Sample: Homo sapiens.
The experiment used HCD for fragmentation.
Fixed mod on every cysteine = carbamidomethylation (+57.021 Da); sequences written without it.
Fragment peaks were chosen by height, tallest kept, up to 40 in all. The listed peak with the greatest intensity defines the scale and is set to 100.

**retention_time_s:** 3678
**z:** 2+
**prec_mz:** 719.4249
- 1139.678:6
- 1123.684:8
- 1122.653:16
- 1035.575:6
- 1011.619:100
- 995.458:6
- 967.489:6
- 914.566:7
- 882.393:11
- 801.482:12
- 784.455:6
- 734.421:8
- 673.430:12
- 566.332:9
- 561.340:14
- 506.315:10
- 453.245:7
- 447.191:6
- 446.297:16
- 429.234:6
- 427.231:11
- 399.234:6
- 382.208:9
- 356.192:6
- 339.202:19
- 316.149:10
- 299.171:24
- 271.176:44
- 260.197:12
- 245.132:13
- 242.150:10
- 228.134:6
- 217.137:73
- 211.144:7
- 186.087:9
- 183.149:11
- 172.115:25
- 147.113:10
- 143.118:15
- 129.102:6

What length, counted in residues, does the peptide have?
It contains 14 residues.

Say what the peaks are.
y(1) +K (147.113), y(2) +L (260.197), y(4) +SV (446.297), y(6) +NL (673.430), y(7) +Q (801.482), y(8) +L (914.566), y(9) +P (1011.619), y(9)²⁺ (506.315), y(10) +Q (1139.678), b(3) +AGG (186.087), b(4) +I (299.171), b(5) +Q (427.231), y(1)-H2O (129.102), y(7)-NH3 (784.455), y(10)-NH3 (1122.653), y(10)-H2O²⁺ (561.340), a(4) (271.176), a(5) (399.234), int PL-CO (183.149), int PL (211.144), int NL (228.134), int IQ (242.150), int IQP (339.202), int LQN (356.192), int PLQN (453.245), int PLQNL (566.332)

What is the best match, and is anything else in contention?
AGGIQPLQNLSVLK [secure, 99%]

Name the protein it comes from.
Maleylacetoacetate isomerase (GSTZ1, O43708), residues 107 to 120.

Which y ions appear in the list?
y1, y2, y4, y6, y7, y8, y9 and y10.

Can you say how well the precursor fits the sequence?
m/z (calc) = 719.4248; error = +0.1 ppm.